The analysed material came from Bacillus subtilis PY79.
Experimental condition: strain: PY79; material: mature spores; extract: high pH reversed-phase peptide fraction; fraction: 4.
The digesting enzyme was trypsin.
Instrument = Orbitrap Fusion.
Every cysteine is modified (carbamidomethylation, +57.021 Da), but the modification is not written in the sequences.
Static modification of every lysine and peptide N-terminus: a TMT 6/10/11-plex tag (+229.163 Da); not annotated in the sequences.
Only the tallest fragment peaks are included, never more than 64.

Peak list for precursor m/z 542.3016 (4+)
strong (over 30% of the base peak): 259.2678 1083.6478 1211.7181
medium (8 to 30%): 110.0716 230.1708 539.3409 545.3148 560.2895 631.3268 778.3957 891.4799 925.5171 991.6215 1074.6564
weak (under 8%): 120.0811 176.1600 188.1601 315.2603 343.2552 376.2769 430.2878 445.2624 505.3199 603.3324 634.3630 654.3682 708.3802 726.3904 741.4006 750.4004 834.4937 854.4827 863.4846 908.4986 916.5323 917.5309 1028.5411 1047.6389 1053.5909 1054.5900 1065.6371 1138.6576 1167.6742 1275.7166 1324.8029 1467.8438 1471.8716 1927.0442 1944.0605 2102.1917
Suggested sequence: SQDAFLHM(ox)KEEK (99%)
Molecular formula: C87[13C]12H159N20[15N]3O28S
Monoisotopic mass: 2165.1759 Da
Mass error: +0.6 ppm
Matched intensity: 45%
Taxon: Bacillus subtilis
Stretches of unproven order: S1-Q2
Peak annotations:
| m/z | ion |
|---|---|
| 1211.7181 | y_6-CH4SO |
| 1074.6564 | y_5-CH4SO |
| 778.3957 | b_5 |
| 560.2895 | b_3 |
| 631.3268 | b_4 |
| 230.1708 | cleaved tag |
| 991.6215 | y_4 |
| 891.4799 | b_6 |
| 110.0716 | imm(H) |
| 1324.8029 | y_7-CH4SO |
| 120.0811 | imm(F) |
| 750.4004 | a_5 |
| 1275.7166 | y_6 |
| 376.2769 | y_1 |
| 1138.6576 | y_5 |
| 634.3630 | y_3 |
| 505.3199 | y_2 |
| 1471.8716 | y_8-CH4SO |
| 863.4846 | a_6 |
| 445.2624 | b_2 |
| 1028.5411 | b_7 |
| 603.3324 | a_4 |